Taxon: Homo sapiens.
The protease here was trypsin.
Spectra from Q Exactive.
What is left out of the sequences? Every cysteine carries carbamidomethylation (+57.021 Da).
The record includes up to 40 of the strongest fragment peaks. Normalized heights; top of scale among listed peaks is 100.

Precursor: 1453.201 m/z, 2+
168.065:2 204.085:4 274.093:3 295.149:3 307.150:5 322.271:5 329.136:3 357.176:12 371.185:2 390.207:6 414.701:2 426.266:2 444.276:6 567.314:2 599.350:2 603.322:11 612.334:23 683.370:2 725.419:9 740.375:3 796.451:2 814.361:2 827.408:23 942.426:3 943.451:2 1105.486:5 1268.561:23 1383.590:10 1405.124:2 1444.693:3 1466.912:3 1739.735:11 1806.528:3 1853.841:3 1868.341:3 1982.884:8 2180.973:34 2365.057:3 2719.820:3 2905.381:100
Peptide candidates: {"VEQIAAIAQELNELDYYDSHNVNTR": "99%"}
PTMs: none | Chemical formula: C125H193N35O45 | Matched intensity: 79% | Cleavages seen: 13 of 24 | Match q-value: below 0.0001 | Species: Homo sapiens | Neutral mass: 2904.387 Da | Order not fixed by the main ion series: V1-Q3, I4-A6, Q9-L11, N12-L14, N21-V22, N23-R25
Assignments:
2905.381: prec
2180.973: y18
1268.561: y10
612.334: b6
827.408: y7
357.176: b3
1739.735: y14
603.322: y5
1383.590: y11
725.419: b7
390.207: y3
1105.486: y9
740.375: y6
1444.693: prec-NH3++
942.426: y8
796.451: b8